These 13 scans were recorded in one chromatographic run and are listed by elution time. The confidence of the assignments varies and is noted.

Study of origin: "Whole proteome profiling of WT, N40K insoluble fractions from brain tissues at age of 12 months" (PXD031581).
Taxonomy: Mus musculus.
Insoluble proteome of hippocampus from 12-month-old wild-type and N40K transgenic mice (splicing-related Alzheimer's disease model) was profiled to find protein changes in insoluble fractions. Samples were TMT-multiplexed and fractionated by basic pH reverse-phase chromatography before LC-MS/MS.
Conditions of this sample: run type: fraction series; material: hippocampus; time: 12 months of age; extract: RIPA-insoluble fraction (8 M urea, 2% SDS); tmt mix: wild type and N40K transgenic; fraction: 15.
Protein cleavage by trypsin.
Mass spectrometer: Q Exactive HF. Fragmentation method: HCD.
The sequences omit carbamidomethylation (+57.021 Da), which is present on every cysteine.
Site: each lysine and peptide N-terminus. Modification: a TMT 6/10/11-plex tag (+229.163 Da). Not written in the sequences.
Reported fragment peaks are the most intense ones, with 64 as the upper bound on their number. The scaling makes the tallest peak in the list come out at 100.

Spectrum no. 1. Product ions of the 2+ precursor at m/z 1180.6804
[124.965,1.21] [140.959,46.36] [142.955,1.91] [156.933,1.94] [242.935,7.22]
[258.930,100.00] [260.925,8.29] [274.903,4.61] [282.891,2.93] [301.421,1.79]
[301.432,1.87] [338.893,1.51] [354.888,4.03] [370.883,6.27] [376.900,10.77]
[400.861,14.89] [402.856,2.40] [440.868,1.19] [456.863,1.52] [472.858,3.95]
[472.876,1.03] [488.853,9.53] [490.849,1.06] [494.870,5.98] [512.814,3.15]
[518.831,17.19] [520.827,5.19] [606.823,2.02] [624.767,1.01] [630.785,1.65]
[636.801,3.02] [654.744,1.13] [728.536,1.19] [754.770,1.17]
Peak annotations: none made
Shortlist: unassigned

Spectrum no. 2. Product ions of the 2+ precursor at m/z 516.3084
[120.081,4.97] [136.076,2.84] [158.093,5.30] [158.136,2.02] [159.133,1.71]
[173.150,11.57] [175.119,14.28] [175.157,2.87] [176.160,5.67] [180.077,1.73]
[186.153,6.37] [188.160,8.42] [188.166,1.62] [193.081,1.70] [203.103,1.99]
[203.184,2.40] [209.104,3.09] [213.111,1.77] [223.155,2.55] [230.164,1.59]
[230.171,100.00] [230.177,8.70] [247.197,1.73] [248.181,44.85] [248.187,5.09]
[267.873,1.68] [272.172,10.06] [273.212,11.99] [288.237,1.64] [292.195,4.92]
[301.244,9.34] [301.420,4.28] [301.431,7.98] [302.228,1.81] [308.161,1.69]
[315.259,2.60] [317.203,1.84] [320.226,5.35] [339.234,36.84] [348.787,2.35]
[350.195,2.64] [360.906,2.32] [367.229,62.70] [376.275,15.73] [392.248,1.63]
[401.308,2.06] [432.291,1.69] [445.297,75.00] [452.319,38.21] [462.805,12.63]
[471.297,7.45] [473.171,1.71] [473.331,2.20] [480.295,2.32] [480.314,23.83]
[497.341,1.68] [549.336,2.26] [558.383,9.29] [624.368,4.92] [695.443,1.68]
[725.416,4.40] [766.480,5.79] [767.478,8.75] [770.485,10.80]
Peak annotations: none made
Shortlist: no reliable match

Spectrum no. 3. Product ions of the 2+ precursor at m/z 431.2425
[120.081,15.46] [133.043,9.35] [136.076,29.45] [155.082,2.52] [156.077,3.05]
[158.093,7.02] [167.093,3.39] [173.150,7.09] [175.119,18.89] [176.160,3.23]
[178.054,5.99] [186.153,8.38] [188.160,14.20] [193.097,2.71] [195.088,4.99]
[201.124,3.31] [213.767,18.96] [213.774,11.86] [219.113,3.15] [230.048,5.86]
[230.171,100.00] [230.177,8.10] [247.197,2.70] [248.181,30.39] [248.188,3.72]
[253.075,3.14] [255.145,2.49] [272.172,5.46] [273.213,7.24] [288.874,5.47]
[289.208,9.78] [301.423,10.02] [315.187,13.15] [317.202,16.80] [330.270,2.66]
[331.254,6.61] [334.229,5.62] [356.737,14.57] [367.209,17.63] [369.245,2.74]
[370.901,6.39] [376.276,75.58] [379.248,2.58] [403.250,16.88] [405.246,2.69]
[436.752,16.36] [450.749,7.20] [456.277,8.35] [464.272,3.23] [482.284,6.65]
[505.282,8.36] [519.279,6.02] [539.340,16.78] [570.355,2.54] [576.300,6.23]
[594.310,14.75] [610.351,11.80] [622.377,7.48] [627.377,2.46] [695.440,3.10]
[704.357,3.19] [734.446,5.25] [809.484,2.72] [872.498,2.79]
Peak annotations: none made
Shortlist: none found

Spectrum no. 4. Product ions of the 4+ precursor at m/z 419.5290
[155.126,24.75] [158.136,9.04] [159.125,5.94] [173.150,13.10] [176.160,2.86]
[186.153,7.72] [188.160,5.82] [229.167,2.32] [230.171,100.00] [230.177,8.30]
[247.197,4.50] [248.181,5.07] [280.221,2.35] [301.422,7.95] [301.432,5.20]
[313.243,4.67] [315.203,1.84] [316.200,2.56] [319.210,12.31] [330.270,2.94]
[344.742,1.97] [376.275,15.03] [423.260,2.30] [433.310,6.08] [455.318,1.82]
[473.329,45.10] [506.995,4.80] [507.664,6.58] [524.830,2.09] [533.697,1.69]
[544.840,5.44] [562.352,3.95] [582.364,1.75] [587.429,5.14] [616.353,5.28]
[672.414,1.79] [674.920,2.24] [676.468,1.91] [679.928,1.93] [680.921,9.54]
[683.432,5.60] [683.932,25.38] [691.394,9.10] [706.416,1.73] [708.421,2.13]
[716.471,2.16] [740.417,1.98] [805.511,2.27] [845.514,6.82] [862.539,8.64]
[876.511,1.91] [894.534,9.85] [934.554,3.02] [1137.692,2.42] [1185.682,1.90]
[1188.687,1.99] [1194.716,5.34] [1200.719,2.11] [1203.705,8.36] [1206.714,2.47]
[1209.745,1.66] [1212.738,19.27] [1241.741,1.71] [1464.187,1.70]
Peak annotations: y1 at 376.275 | y2 at 473.329 | y7++ at 544.840 | b1 at 587.429 | b2++ at 344.742 | y2-H2O at 455.318 | cleaved tag at 230.171
Shortlist:
1. KTTTRRPK (60%)

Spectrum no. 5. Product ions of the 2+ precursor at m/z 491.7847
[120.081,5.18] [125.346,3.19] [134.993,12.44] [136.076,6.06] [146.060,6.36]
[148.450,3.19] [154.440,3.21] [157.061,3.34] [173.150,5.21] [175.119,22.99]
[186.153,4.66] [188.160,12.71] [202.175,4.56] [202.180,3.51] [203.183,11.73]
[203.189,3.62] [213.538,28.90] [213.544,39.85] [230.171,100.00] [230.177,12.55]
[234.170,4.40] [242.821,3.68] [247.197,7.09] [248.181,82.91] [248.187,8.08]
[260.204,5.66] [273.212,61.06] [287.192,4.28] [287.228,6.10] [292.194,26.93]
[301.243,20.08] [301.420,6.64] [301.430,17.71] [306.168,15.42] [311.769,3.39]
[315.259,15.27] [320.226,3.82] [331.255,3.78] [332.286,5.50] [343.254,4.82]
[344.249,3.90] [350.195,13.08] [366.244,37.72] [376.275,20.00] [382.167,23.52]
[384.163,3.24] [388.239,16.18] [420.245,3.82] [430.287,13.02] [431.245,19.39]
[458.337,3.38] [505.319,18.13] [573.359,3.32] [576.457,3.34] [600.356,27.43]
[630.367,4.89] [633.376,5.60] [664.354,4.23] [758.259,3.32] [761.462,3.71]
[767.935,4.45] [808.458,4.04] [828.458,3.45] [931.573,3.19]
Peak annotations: none made
Shortlist: unknown

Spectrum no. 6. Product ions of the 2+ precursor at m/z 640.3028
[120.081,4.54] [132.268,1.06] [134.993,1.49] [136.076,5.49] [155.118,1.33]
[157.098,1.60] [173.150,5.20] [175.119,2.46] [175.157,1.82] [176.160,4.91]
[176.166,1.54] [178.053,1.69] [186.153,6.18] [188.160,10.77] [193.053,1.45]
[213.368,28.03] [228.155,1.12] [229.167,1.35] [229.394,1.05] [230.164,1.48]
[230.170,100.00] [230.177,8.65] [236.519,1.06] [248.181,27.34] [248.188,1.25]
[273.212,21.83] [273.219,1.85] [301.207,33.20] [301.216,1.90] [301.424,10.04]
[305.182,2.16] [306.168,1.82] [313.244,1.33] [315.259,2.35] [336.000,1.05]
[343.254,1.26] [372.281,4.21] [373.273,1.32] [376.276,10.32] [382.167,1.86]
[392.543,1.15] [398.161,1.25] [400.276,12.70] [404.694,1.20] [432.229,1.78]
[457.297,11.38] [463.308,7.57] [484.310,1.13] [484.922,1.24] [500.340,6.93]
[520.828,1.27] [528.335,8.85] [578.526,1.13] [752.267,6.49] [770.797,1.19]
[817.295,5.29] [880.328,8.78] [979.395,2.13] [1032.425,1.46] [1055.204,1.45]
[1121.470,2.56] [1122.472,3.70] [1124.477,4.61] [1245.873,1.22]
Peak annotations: none made
Shortlist: unassigned

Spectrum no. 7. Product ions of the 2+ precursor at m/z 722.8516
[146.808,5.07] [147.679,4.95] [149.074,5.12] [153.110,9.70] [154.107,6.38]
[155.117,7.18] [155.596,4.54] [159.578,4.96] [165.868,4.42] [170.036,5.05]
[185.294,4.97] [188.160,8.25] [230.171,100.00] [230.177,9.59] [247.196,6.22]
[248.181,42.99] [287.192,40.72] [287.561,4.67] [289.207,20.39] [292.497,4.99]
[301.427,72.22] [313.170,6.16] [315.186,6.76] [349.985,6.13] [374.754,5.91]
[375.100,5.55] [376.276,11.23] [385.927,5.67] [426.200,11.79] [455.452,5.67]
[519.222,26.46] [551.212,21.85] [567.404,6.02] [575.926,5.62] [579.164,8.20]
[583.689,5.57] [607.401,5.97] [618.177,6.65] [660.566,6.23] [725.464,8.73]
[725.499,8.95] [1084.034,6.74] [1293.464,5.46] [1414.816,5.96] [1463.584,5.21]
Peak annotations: none made
Shortlist: no peptide assigned

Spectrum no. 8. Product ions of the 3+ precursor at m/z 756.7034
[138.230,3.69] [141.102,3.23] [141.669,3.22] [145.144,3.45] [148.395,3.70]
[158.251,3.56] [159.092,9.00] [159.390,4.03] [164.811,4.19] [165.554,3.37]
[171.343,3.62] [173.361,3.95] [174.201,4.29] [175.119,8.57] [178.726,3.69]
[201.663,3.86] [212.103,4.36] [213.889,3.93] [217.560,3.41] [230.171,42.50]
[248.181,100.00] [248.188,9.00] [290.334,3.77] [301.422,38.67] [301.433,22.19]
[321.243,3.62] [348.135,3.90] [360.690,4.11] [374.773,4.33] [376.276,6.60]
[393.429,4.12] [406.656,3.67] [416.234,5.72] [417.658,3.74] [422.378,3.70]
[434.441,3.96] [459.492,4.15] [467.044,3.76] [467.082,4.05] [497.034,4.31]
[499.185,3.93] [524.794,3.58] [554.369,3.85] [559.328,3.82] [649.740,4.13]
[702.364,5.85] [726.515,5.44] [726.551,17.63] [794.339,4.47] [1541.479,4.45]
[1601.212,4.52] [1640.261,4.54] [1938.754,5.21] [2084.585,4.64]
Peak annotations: none made
Shortlist: no reliable match

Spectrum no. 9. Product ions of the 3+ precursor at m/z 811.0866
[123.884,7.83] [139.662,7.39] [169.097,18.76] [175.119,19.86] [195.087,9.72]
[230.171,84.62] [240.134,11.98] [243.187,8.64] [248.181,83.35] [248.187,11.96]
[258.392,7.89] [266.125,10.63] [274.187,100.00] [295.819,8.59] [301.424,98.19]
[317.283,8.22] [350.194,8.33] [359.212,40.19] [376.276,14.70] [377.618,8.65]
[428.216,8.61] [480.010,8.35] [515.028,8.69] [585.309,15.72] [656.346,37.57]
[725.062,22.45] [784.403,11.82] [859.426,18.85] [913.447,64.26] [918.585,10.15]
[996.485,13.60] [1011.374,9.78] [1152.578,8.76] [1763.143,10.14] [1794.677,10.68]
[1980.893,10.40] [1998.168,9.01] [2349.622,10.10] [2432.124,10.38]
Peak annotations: y1 at 175.119 | y2 at 274.187 | y8 at 859.426 | y9 at 996.485 | b1 at 359.212 | b3 at 585.309 | b4 at 656.346 | b5 at 784.403 | b6 at 913.447 | b9 at 1152.578 | internal PAA at 240.134 | internal HGA at 266.125 | cleaved tag at 230.171
Shortlist:
1. EPEAQEPAALGIHGAVDQDVR (99%)
Cleavages seen: 10 of 20
Protein: RIKEN cDNA 4933427D14 gene (4933427D14Rik, A0A0N4SUT6)

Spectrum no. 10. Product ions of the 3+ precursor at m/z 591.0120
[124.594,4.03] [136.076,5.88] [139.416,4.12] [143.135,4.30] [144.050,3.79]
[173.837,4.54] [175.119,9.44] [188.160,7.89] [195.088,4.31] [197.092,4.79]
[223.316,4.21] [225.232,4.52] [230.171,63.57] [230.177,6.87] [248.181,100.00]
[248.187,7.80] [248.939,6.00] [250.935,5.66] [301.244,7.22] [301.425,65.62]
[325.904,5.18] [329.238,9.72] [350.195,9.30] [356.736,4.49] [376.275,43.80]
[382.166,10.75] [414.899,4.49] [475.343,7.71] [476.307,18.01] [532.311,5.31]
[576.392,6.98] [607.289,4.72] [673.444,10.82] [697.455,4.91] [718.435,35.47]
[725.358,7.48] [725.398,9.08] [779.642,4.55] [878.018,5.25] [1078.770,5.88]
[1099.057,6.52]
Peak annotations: y1 at 376.275 | y2 at 475.343 | y3 at 576.392 | y4 at 673.444 | b1 at 329.238 | b2 at 476.307 | b4 at 718.435 | a1 at 301.244 | cleaved tag at 230.171
Shortlist:
1. VFLEHGADPTVK (95%)
Cleavages seen: 7 of 11
Protein: Ankyrin repeat and SOCS box protein 7 (Asb7, Q91ZU0)

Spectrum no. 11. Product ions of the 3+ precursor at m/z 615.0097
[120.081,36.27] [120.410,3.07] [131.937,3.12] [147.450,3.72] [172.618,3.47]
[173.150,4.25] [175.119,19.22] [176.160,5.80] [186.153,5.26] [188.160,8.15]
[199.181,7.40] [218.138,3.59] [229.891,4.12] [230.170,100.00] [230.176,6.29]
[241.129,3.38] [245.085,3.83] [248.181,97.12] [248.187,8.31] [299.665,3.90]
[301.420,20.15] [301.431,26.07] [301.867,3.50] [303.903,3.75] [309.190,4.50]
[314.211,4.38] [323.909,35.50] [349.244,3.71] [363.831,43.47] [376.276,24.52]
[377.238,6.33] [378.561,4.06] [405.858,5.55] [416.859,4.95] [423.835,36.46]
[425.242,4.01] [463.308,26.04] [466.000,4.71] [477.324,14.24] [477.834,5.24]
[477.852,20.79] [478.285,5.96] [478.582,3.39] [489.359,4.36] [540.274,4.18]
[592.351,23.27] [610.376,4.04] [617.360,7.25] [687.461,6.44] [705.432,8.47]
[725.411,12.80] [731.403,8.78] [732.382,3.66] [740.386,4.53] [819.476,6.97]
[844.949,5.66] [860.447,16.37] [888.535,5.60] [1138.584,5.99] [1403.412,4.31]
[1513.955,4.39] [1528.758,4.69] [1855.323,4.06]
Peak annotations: y1 at 376.276 | y2 at 463.308 | y3 at 592.351 | y4 at 705.432 | y5 at 819.476 | b1 at 377.238 | b2 at 478.285 | b7 at 1138.584 | b3-NH3 at 617.360 | b4-NH3 at 731.403 | b5-NH3 at 860.447 | a1 at 349.244 | imm. F at 120.081 | cleaved tag at 230.170
Shortlist:
1. FTRNEFNLESK (98%)
Cleavages seen: 7 of 10

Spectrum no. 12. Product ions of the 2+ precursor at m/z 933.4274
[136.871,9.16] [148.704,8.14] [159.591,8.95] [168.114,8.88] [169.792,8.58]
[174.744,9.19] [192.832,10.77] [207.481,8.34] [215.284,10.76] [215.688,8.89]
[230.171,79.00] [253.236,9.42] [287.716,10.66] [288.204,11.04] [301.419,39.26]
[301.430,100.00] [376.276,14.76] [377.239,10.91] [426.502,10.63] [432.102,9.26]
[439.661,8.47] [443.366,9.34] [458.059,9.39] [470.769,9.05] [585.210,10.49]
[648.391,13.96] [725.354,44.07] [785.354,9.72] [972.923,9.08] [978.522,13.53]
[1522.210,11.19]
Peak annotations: none made
Shortlist: no confident match

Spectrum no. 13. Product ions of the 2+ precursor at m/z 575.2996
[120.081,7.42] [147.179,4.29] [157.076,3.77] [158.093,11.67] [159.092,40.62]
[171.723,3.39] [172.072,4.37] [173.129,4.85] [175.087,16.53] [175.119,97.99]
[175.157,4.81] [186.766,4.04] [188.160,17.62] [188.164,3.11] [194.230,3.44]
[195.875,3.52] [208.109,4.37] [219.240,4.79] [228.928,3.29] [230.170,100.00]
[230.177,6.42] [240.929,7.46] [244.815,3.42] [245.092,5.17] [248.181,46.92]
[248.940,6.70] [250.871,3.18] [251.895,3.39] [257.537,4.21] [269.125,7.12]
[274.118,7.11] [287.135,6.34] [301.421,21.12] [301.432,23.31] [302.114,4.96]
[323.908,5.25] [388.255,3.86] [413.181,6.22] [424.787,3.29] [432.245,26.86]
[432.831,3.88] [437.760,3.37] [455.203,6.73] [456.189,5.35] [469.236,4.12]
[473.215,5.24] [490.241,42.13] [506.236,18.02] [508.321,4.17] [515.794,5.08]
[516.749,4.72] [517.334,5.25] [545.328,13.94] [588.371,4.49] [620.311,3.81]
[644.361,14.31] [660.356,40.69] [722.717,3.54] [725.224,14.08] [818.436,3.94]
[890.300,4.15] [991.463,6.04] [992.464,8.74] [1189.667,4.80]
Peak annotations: none made
Shortlist: no confident match